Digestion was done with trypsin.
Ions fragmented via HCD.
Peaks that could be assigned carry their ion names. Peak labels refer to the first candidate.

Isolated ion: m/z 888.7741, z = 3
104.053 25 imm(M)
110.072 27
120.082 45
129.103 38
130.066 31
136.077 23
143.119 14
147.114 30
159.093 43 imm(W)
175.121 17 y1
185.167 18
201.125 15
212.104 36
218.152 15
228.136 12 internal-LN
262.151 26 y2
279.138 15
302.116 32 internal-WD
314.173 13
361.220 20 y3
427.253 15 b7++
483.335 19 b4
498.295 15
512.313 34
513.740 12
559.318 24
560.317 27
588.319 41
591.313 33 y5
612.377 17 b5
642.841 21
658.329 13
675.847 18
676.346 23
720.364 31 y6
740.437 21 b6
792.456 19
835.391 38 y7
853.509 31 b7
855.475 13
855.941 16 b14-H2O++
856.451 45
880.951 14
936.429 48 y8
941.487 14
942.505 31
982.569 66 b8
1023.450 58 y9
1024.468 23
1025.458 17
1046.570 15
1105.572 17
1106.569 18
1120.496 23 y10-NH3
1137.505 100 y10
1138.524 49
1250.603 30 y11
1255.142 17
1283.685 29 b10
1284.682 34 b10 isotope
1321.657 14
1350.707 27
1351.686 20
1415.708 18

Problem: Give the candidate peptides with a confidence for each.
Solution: KLQIEQLEWDMLNSTDETEVSR - 0.99

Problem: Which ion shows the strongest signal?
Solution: It is y10 at m/z 1137.505: the last 10 residues (NSTDETEVSR), charge 1+.

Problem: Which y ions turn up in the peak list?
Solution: y1, y2, y3, y5, y6, y7, y8, y9, y10 and y11.

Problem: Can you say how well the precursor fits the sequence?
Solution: Error +9.6 ppm vs. calculated m/z 888.7656.

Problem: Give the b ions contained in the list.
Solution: b4, b5, b6, b7, b8 and b10.